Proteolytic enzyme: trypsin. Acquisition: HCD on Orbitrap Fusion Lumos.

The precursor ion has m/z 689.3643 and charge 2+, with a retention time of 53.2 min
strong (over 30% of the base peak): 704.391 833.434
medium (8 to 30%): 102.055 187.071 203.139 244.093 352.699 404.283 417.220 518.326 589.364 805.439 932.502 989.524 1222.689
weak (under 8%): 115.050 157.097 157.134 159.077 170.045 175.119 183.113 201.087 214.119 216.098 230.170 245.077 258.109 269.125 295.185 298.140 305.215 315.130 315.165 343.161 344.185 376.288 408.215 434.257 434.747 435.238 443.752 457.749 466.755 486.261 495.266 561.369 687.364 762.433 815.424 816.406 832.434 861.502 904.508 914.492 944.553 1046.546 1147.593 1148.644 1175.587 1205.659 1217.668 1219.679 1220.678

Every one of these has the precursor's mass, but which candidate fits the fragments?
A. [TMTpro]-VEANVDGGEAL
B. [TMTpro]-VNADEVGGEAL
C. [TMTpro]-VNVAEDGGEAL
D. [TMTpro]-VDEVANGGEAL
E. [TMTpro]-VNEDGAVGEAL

B, peptide [TMTpro]-VNADEVGGEAL. b and y ion matches: 6 for A, 10 for B, 7 for C, 6 for D and 6 for E.

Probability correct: 99%
Marked peaks: 102.055: imm E; 115.050: int GG; 157.097: int VG; 159.077: int AD-CO; 187.071: int AD; 201.087: int EA; 203.139: y2; 214.119: int VGG; 244.093: int GGE; 245.077: int DE; 258.109: int GEA; 305.215: tag ion; 315.130: int GGEA; 343.161: int EVGG; 376.288: a1; 404.283: b1; 518.326: b2; 561.369: a3; 589.364: b3; 687.364: b4-NH3; 704.391: b4; 805.439: a5; 815.424: b5-H2O; 816.406: b5-NH3; 833.434: b5; 904.508: a6; 914.492: b6-H2O; 932.502: b6; 989.524: b7; 1046.546: b8; 1147.593: a9; 1175.587: b9